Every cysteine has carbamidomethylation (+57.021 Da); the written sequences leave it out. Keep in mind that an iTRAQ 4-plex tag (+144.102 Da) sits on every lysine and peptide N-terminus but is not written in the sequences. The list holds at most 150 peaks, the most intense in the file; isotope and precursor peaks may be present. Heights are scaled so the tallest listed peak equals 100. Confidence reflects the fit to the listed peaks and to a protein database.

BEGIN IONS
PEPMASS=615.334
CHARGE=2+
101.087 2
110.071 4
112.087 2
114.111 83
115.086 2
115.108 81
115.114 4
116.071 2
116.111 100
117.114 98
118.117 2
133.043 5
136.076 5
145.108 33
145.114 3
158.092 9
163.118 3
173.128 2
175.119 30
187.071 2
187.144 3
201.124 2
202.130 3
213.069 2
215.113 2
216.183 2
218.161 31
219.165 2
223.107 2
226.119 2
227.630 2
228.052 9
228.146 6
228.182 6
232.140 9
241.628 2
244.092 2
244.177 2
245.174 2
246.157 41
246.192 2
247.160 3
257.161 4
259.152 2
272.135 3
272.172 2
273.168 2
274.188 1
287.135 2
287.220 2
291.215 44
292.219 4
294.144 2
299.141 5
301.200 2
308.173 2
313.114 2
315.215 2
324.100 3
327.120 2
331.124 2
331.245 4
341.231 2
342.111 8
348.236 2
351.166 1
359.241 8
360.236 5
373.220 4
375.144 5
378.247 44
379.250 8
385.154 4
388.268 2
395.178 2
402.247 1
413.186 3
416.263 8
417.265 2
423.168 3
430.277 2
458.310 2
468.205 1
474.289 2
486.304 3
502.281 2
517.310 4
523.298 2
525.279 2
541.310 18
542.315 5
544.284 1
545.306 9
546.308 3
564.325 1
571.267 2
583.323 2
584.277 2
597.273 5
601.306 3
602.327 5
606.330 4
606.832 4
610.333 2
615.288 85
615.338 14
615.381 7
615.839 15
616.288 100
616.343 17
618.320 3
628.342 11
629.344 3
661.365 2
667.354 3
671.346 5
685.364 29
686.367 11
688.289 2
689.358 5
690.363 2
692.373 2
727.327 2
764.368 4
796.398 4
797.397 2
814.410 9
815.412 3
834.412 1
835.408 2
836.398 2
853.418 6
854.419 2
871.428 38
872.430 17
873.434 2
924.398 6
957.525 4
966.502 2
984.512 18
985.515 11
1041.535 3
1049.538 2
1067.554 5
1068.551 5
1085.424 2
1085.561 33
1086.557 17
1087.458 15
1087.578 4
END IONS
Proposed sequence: TIGEGSYSK (prob. 99%)
Elemental formula: C48[13C]6H88N12[15N]2O18; Calculated mass: 1228.6543 Da; Explained intensity: 63%; Bonds covered: 8 of 8; Organism: Mus musculus; Measured neutral mass: 1228.653 Da; Order taken from the database: none
Fragment ions: 116.111 is reporter ion | 117.114 is reporter ion | 114.111 is reporter ion | 115.108 is reporter ion | 378.247 is y2 | 291.215 is y1 | 246.157 is b1 | 871.428 is y7 | 145.108 is cleaved tag | 218.161 is a1 | 685.364 is y5 | 984.512 is y8 | 541.310 is y3 | 872.430 is y7 iso1 | 616.343 is precursor^2 iso2 | 615.839 is precursor^2 iso1 | 615.338 is precursor^2 | 628.342 is y4 | 686.367 is y5 iso1 | 985.515 is y8 iso1 | 545.306 is b4 | 814.410 is y6 | 359.241 is b2 | 416.263 is b3 | 379.250 is y2 iso1 | 853.418 is y7-H2O | 602.327 is b5 | 136.076 is immonium Y | 671.346 is b6-H2O | 542.315 is y3 iso1 | 689.358 is b6 | 360.236 is y2-H2O | 292.219 is y1 iso1 | 331.245 is a2 | 796.398 is y6-H2O | 606.330 is precursor-H2O^2 | 115.114 is reporter ion | 606.832 is precursor-H2O^2 iso1 | 517.310 is a4 | 247.160 is b1 iso1 | 667.354 is y5-H2O | 546.308 is b4 iso1 | 815.412 is y6 iso1 | 629.344 is y4 iso1 | 966.502 is y8-H2O | 118.117 is reporter ion iso1 | 610.333 is y4-H2O | 341.231 is b2-H2O | 873.434 is y7 iso2 | 219.165 is a1 iso1 | 388.268 is a3 | 331.124 is internal GEGS | 187.071 is internal GE | 244.092 is internal GEG | 690.363 is b6 iso1 | 417.265 is b3 iso1 | 523.298 is y3-H2O | 854.419 is y7-H2O iso1 | 661.365 is a6 | 797.397 is y6-H2O iso1 | 834.412 is b7-H2O | 274.188 is y1-NH3

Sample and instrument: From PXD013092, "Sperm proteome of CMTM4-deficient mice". The biological source of the sample is Mus musculus. Digestion was done with trypsin. Instrument of acquisition: Q Exactive.